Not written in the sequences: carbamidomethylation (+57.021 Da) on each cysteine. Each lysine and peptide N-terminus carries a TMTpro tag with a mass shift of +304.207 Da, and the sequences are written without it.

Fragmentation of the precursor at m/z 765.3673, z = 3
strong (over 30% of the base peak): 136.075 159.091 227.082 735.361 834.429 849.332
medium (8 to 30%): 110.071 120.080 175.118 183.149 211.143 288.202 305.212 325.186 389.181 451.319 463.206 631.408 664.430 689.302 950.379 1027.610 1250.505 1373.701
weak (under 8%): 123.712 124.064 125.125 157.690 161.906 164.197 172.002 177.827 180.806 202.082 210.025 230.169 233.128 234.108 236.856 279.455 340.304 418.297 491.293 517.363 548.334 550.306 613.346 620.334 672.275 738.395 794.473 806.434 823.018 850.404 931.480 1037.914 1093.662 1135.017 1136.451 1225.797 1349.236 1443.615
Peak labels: 175.118: y1, 463.206: y4, 689.302: y6, 849.332: y7, 950.379: y8, 1136.451: y9, 1250.505: y10, 491.293: b1, 620.334: b2, 735.361: b3, 834.429: b4, 931.480: b5, 672.275: y6-NH3, 1443.615: y12-NH3, 806.434: a4, 183.149: PI-CO internal, 211.143: PI internal, 325.186: PIN internal, 159.091: imm W, 305.212: whole tag
Call: WEDVPINWTCPECGAR
How sure: probable
Modifications: only the fixed ones
Bond coverage: 12 of 15
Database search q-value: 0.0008
Observed mass: 2293.080 Da

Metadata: Enzyme: trypsin. The mass spectrometer used for acquisition was Orbitrap Exploris 480. Multiply charged fragments may be listed at their singly charged m/z, since the data were charge-deconvoluted.